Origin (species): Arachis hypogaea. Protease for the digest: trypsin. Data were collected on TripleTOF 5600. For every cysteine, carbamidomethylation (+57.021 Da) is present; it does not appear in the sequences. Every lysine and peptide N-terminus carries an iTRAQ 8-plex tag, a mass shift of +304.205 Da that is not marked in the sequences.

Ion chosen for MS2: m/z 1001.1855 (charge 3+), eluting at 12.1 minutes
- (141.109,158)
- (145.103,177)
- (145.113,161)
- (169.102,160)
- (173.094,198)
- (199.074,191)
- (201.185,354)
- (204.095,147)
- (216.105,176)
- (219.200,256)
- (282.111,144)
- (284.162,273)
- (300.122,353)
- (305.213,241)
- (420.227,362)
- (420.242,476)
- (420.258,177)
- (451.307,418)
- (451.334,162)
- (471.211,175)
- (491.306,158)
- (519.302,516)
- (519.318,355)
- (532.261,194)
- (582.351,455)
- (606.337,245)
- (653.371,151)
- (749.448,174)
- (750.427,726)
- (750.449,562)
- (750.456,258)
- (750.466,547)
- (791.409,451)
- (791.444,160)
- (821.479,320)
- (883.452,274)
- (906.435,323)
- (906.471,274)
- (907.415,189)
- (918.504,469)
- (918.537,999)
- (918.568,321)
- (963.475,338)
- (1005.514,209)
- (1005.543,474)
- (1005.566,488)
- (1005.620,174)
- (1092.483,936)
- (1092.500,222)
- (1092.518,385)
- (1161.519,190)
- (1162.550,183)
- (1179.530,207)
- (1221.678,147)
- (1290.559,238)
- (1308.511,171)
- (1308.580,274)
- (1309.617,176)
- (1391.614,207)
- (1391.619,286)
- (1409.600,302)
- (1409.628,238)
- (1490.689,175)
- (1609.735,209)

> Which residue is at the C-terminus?
That is lysine (K).

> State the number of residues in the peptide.
Length: 24 residues.

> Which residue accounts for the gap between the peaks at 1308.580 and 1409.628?
The gap amounts to 101.048; the matching residue is threonine (T) at residue mass 101.048.

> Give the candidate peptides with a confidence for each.
DVSANDGESETVTATSQSPAPAMK
How sure: very high
Other contenders: nothing close

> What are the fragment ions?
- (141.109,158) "?"
- (145.103,177) "?"
- (145.113,161) "?"
- (169.102,160) "?"
- (173.094,198) "?"
- (199.074,191) "?"
- (201.185,354) "?"
- (204.095,147) "?"
- (216.105,176) "?"
- (219.200,256) "?"
- (282.111,144) "?"
- (284.162,273) "?"
- (300.122,353) "?"
- (305.213,241) "whole tag"
- (420.227,362) "?"
- (420.242,476) "b1"
- (420.258,177) "?"
- (451.307,418) "?"
- (451.334,162) "?"
- (471.211,175) "?"
- (491.306,158) "a2"
- (519.302,516) "b2"
- (519.318,355) "?"
- (532.261,194) "?"
- (582.351,455) "y2"
- (606.337,245) "b3"
- (653.371,151) "?"
- (749.448,174) "?"
- (750.427,726) "?"
- (750.449,562) "y4"
- (750.456,258) "?"
- (750.466,547) "?"
- (791.409,451) "b5"
- (791.444,160) "?"
- (821.479,320) "y5"
- (883.452,274) "?"
- (906.435,323) "b6"
- (906.471,274) "?"
- (907.415,189) "?"
- (918.504,469) "?"
- (918.537,999) "y6"
- (918.568,321) "?"
- (963.475,338) "b7"
- (1005.514,209) "?"
- (1005.543,474) "?"
- (1005.566,488) "y7"
- (1005.620,174) "?"
- (1092.483,936) "?"
- (1092.500,222) "?"
- (1092.518,385) "b8"
- (1161.519,190) "b9-H2O"
- (1162.550,183) "?"
- (1179.530,207) "b9"
- (1221.678,147) "?"
- (1290.559,238) "b10-H2O"
- (1308.511,171) "?"
- (1308.580,274) "b10"
- (1309.617,176) "?"
- (1391.614,207) "?"
- (1391.619,286) "b11-H2O"
- (1409.600,302) "?"
- (1409.628,238) "b11"
- (1490.689,175) "b12-H2O"
- (1609.735,209) "b13"

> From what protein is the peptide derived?
Enhancer of mRNA-decapping protein 4 WD40 repeat region domain-containing protein (Ahy_A04g021050, A0A445DJA4), residues 974 to 997.

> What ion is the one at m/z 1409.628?
For m/z 1409.628, the assignment is b11: the first 11 residues (DVSANDGESET), charge 1+.

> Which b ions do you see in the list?
b1, b2, b3, b5, b6, b7, b8, b9, b10, b11 and b13.

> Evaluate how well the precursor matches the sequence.
Theory gives m/z 1001.1675; the error is then +18.0 ppm.